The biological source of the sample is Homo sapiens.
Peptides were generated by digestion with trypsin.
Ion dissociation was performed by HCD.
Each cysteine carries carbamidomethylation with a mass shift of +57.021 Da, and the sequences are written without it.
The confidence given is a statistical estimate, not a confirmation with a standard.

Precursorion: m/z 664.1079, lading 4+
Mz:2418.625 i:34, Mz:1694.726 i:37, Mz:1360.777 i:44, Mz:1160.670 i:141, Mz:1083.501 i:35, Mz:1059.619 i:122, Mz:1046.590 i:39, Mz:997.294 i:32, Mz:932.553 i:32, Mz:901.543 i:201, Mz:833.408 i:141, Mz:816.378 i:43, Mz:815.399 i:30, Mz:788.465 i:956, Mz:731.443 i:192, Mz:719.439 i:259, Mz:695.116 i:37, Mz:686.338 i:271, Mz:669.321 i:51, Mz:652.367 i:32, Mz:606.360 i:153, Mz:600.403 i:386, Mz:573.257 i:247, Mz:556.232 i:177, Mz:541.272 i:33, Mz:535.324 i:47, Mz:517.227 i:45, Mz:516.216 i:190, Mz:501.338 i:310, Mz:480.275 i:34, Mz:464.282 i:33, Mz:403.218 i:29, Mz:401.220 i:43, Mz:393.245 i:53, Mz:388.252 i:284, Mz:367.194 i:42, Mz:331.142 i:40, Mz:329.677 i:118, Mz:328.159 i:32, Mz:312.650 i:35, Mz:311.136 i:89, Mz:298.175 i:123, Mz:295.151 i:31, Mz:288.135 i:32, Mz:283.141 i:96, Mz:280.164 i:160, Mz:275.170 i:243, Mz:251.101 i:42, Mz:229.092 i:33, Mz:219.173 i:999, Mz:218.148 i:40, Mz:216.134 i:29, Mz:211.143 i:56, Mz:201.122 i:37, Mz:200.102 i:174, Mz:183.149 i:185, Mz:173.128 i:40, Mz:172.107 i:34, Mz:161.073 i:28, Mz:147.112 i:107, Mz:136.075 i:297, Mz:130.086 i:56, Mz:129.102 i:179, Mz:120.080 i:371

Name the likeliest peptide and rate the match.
{"SKENNIFYSPISITSALGMVLLGAK": 0.99}

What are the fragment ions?
120.080 immonium F, 129.102 y1-H2O, 130.086 y1-NH3, 136.075 immonium Y, 147.112 y1, 183.149 PI-CO internal, 201.122 y2-NH3, 211.143 PI internal, 216.134 b2, 218.148 y2, 229.092 NN internal, 251.101 YS internal, 275.170 y3, 280.164 SPI-H2O internal, 283.141 FY-CO internal, 288.135 GMV internal, 298.175 SPI internal, 311.136 FY internal, 388.252 y4, 401.220 LGMV internal, 501.338 y5, 556.232 b5-NH3, 573.257 b5, 600.403 y6, 669.321 b6-NH3, 686.338 b6, 731.443 y7, 788.465 y8, 815.399 b7-H2O, 816.378 b7-NH3, 833.408 b7, 901.543 y9, 1059.619 y11, 1083.501 b9, 1160.670 y12, 1360.777 y14

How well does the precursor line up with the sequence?
Calculated m/z: 664.1122; error: -6.5 ppm.

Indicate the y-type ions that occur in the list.
y1, y2, y3, y4, y5, y6, y7, y8, y9, y11, y12 and y14.

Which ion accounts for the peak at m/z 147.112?
The ion y1 gives the peak at m/z 147.112; it corresponds to the last residue (K), charge 1+.